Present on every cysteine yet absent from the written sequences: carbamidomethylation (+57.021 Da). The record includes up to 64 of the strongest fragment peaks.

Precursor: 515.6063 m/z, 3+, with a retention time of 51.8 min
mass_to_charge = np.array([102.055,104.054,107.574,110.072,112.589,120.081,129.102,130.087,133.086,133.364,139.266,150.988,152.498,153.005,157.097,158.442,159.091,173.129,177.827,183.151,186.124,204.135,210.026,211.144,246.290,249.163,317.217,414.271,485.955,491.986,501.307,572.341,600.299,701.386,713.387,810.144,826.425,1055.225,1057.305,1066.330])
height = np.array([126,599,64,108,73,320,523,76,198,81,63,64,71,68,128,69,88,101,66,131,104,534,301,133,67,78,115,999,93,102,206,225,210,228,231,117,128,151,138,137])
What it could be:
  KEDLGGLMEASPLGK: 0.99
PTMs: none | Calculated mass: 1543.7916 Da | Error: +3.5 ppm | Intensity explained: 62% | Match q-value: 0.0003 | From protein: Leucine rich repeat-containing protein (HMPREF9195_00180, A0AA87TG20) | Residues: 76-90 | Stretches of unproven order: K1-G6, G14-K15
Peak assignments:
  204.135 y2 +GK
  317.217 y3 +L
  414.271 y4 +P
  501.307 y5 +S
  572.341 y6 +A
  701.386 y7 +E
  600.299 b6
  713.387 b7 +L
  129.102 y1-18
  130.087 y1-17
  186.124 y2-18
  826.425 b8-18
  183.151 internal-PL-28
  211.144 internal-PL
  102.055 E immonium
  104.054 M immonium

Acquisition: Conditions of this sample: material: cell pellet. Peptides were produced with trypsin as the protease. Mass spectrometer: Q Exactive.